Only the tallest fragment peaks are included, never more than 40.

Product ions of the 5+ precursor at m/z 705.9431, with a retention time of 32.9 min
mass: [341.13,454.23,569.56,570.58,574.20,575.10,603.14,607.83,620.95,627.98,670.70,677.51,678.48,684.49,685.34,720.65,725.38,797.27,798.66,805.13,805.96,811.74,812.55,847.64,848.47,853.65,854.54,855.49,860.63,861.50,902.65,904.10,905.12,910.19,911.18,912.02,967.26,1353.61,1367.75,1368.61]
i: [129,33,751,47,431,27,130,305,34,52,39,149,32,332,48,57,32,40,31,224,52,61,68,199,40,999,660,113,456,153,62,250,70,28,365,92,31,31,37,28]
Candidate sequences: no peptide assigned
Neutral mass: 3524.679 Da

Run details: organism=Mycobacterium tuberculosis variant bovis BCG. Conditions of this sample: strain: BCG; material: membrane vesicles; extract: SDS-PAGE in-gel tryptic digest. Protein cleavage by trypsin. Which instrument? LTQ Orbitrap Velos Pro. Fragment masses are of low resolution, good to about 0.5 m/z.